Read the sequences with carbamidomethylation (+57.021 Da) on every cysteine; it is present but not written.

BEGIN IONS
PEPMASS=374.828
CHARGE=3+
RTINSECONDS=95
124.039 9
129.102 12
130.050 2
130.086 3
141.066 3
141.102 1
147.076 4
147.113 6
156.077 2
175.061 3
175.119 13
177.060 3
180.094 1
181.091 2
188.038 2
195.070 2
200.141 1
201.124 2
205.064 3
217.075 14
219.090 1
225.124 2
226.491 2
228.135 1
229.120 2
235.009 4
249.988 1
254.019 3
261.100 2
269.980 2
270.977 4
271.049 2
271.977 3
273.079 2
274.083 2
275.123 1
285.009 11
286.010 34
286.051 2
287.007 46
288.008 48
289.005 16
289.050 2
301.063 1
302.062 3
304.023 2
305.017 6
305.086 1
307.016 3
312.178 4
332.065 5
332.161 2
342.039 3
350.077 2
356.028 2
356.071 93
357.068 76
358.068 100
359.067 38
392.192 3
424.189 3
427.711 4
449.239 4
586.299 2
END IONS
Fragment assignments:
m/z 175.119: y1+ +R
m/z 312.178: y2+ +H
m/z 449.239: y3+ +H
m/z 225.124: y3++
m/z 586.299: y4+ +H
m/z 424.189: y7++ +GGM[Oxidation]
m/z 205.064: b2+ +GM[Oxidation]
m/z 392.192: y7-CH4SO++
m/z 141.066: b2-CH4SO+
Proposed sequence: GM[Oxidation]AGGM[Oxidation]HHHR
Estimated confidence: fairly high
Close rivals: none found
Mods: oxidation on M2 and oxidation on M6; Monoisotopic mass: 1121.4607 Da; Share of listed intensity explained: 5%; Observed mass: 1121.462 Da

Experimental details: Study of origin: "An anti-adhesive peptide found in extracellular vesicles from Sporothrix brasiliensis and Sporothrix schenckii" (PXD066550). organism=Sporothrix sp. The proteins underwent trypsin digestion. Instrument: Orbitrap Exploris 480; fragmentation: HCD.